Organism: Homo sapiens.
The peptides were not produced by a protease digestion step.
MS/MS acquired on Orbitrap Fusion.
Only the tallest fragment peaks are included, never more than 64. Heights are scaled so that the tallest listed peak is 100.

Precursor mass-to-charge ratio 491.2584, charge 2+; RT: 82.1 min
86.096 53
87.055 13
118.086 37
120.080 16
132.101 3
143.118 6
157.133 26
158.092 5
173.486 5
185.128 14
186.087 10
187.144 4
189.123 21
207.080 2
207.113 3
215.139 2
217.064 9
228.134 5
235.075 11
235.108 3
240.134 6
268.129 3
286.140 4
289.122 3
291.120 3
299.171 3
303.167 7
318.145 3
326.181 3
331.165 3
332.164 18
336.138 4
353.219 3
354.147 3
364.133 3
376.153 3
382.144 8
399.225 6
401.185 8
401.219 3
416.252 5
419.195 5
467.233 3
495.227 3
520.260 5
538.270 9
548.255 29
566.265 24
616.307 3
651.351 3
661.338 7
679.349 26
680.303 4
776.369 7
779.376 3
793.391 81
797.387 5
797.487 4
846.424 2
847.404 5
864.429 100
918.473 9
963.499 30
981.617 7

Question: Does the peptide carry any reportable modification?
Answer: Yes, the following: oxidation on M3.

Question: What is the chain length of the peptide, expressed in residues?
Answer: 9 amino acid residues.

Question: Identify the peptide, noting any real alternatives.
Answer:
* AIM(ox)SFINAV: 0.99

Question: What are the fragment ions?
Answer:
imm(L/I): 86.096
imm(N): 87.055
y1: 118.086
imm(F): 120.080
a2: 157.133
int NA-28: 158.092
b2: 185.128
int NA: 186.087
y2: 189.123
int M(ox)S-28: 207.080
int SF-28: 207.113
int M(ox)S-18: 217.064
int IN: 228.134
int M(ox)S: 235.075
int SF: 235.108
y3-17: 286.140
int INA: 299.171
y3: 303.167
b3: 332.164
int M(ox)SF-18: 364.133
int M(ox)SF: 382.144
y4-17: 399.225
b4-18: 401.185
y4: 416.252
b4: 419.195
int IM(ox)SF: 495.227
a5: 538.270
b5-18: 548.255
b5: 566.265
a6: 651.351
b6-18: 661.338
b6: 679.349
b7-17: 776.369
y7-18: 779.376
b7: 793.391
y7: 797.387
b8-18: 846.424
b8-17: 847.404
b8: 864.429

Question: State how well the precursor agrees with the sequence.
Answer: Calculation gives m/z 491.2573, hence an error of +2.2 ppm.